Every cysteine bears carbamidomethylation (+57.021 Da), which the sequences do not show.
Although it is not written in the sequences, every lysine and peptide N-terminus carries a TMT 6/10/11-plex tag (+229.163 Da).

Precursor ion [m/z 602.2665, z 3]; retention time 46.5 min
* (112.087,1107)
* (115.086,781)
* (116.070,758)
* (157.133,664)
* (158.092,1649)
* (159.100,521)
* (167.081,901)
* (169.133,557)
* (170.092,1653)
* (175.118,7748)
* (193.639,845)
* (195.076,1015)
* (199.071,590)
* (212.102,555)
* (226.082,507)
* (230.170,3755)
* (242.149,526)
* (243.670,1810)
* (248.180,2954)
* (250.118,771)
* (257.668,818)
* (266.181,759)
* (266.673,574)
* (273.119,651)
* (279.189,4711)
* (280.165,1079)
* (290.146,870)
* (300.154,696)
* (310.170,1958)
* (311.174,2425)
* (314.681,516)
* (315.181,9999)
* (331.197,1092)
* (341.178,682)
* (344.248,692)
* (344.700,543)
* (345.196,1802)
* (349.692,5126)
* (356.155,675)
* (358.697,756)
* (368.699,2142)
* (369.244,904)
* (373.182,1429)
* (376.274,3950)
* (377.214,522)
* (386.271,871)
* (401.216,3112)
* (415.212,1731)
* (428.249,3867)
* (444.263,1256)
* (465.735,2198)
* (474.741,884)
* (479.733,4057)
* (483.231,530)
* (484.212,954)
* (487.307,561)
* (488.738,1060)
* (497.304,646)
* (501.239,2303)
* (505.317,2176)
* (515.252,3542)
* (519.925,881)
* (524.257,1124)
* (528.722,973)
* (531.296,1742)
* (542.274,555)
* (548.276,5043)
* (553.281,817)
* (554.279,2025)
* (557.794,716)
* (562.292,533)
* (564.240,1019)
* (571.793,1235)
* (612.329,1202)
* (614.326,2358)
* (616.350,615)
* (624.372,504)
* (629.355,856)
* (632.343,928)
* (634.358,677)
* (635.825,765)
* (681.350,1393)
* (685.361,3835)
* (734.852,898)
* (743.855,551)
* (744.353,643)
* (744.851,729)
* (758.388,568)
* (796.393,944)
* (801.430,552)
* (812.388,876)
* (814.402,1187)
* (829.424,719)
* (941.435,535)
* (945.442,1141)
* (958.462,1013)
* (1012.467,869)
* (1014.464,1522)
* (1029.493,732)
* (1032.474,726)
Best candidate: RQDS[Phospho]MEALQM[Oxidation]DR (prob. 99%)
Mods: phosphorylation on S4 and oxidation on M10; Monoisotopic mass: 1803.7848 Da; Precursor error: -3.9 ppm; Cleavages seen: 7 of 11; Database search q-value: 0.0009; Species: Homo sapiens; Precursor neutral mass: 1803.778 Da
Peaks accounted for:
- imm R-NH3, 112.087
- y(1)-NH3, 158.092
- y(1), 175.118
- b(1)²⁺, 193.639
- tag ion, 230.170
- b(2)²⁺, 257.668
- y(2)-NH3, 273.119
- y(2), 290.146
- b(3)²⁺, 315.181
- b(4)-H3PO4²⁺, 349.692
- y(3)-CH4SO, 373.182
- b(1), 386.271
- b(5)-H3PO4²⁺, 415.212
- b(6)-H3PO4²⁺, 479.733
- b(2)-NH3, 497.304
- y(4)-CH4SO, 501.239
- b(7)-H3PO4²⁺, 515.252
- b(6)²⁺, 528.722
- b(7)²⁺, 564.240
- b(8)-H3PO4²⁺, 571.793
- b(3)-NH3, 612.329
- y(5)-CH4SO, 614.326
- b(3), 629.355
- b(9)-H3PO4²⁺, 635.825
- y(6)-CH4SO, 685.361
- y(7)-CH4SO, 814.402
- b(5)-H3PO4, 829.424
- y(8)-CH4SO, 945.442
- b(6)-H3PO4, 958.462
- b(7)-H3PO4, 1029.493

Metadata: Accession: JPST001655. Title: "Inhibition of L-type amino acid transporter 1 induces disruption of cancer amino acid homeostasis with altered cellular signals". Sample origin: Homo sapiens. Recorded for this sample: material: biliary tract cancer cells; strain: KKU-100; time: 15 min; extract: Fe(III)-IMAC phosphopeptide enrichment. The protease used was trypsin. The mass spectrometer used for acquisition was Q Exactive.